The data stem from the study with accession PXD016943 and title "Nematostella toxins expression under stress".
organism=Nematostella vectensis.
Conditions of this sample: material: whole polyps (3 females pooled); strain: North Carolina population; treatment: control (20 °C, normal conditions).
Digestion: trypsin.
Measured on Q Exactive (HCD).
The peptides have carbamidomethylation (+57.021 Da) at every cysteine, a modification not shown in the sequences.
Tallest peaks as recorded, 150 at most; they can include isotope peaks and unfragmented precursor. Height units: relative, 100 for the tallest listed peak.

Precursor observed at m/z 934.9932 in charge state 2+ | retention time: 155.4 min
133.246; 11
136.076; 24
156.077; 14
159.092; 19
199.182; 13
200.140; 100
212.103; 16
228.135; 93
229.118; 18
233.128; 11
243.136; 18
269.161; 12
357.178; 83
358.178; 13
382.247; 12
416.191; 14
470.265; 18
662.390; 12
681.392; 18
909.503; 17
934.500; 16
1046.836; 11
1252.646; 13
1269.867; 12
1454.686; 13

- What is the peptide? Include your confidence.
  NIELFEDVDLGEILLH (near certain)

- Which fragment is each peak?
  156.077 y1; 200.140 a2; 228.135 b2; 229.118 internal DL; 243.136 internal IE; 269.161 y2; 357.178 b3; 358.178 b3 iso1; 382.247 y3; 470.265 b4; 681.392 y6; 909.503 y8; 1252.646 y11

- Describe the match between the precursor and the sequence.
  Taking 934.9856 as the calculated m/z, the error equals +8.1 ppm.

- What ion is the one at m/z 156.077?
  Peak m/z 156.077 -> y1: the last residue (H), charge 1+.